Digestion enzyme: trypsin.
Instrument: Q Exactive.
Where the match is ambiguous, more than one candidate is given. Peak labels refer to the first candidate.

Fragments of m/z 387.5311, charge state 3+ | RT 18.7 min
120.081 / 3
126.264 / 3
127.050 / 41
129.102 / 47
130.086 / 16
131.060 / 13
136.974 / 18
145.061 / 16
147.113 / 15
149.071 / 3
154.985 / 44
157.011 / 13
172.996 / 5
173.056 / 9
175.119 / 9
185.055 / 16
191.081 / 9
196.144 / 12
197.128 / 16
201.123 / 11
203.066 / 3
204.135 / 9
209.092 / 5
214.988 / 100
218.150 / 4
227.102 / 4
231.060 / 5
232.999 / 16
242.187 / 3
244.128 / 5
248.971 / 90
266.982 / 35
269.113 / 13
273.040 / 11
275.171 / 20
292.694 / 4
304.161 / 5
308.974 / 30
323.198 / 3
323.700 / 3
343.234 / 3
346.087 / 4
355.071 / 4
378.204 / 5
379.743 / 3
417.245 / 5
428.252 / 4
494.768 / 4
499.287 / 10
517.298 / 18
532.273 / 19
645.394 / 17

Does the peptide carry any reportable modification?
No, none to report.

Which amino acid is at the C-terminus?
That is lysine (K).

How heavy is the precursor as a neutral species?
1159.571 Da. Working: subtract the proton mass 1.00728 from the m/z, then multiply by 3.

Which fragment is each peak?
147.113: y1
218.150: y2
275.171: y3
517.298: y5
645.394: y6
323.198: y6++
379.743: y7++
494.768: y9++
173.056: b2
129.102: y1-H2O
130.086: y1-NH3
201.123: y2-NH3
499.287: y5-H2O
428.252: y8-H2O++
145.061: a2

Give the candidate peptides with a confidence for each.
GDDDLKELGAK (0.99)

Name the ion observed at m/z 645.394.
Ion y6 is the peak at m/z 645.394: the last 6 residues (KELGAK), charge 1+.

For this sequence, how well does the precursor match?
Error -0.5 ppm vs. calculated m/z 387.5313.